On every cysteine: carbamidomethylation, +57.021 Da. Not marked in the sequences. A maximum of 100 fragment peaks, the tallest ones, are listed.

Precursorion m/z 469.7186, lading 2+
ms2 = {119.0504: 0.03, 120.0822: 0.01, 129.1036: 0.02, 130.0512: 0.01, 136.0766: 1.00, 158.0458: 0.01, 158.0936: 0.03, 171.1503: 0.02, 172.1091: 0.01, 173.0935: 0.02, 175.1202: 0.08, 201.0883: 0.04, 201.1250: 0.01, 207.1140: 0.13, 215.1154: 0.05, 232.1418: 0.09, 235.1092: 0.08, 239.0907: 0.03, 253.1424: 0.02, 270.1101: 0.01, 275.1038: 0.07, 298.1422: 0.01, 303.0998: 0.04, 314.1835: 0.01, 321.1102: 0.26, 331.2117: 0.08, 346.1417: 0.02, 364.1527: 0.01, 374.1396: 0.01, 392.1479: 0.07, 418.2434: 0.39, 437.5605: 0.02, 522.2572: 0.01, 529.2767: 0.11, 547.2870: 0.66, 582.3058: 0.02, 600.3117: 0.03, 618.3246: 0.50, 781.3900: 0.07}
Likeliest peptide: [Acetyl]-DYAESVGR
Match probability: 99%
Modifications: acetylation on the N-terminus
Mass error: +9.1 ppm
Explained intensity: 92%
Backbone bonds with an ion: 7 of 7
Protein's organism: Homo sapiens
Precursor neutral mass: 937.423 Da
Identified fragments: 130.0512 a1 | 136.0766 immonium Y | 158.0458 b1 | 158.0936 y1-NH3 | 173.0935 internal AE-CO | 175.1202 y1 | 201.0883 internal AE | 207.1140 internal YA-CO | 215.1154 y2-NH3 | 232.1418 y2 | 235.1092 internal YA | 303.0998 b2-H2O | 314.1835 y3-NH3 | 321.1102 b2 | 331.2117 y3 | 364.1527 a3 | 374.1396 b3-H2O | 392.1479 b3 | 418.2434 y4 | 529.2767 y5-H2O | 547.2870 y5 | 600.3117 y6-H2O | 618.3246 y6 | 781.3900 y7

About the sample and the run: Sample: Homo sapiens. Enzymatic digestion was performed using trypsin. Fragmentation was done with HCD.